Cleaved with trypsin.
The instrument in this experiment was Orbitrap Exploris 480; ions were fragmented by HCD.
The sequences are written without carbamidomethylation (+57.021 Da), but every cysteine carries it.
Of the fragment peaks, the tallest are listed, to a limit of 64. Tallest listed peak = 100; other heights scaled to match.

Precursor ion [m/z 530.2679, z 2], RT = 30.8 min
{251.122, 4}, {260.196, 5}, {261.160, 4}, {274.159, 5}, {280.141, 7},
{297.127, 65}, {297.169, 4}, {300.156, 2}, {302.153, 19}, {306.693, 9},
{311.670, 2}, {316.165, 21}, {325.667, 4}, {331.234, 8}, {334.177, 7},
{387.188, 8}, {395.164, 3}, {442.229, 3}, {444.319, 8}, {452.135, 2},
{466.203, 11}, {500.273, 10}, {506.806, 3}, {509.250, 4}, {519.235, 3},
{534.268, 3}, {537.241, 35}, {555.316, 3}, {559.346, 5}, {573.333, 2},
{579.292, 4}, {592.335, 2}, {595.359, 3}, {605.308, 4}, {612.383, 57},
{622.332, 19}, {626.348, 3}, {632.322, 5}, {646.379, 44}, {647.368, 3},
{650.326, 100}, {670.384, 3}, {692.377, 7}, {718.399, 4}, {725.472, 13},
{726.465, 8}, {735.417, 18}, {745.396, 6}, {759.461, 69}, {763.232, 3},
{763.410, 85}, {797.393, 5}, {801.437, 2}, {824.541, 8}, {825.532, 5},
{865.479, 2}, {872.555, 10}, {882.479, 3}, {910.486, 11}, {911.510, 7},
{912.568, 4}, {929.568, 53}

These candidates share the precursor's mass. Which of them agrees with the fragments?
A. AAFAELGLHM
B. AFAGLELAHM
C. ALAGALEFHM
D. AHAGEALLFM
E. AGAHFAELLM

The answer is D.

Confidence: 0.99
Assignments:
m/z 297.127: y2
m/z 280.141: b3
m/z 466.203: b5
m/z 537.241: b6
m/z 650.326: b7
m/z 325.667: b7²⁺
m/z 763.410: b8
m/z 910.486: b9
m/z 519.235: b6-H2O
m/z 632.322: b7-H2O
m/z 745.396: b8-H2O
m/z 509.250: a6
m/z 622.332: a7
m/z 735.417: a8
m/z 882.479: a9
m/z 395.164: int(HAGE)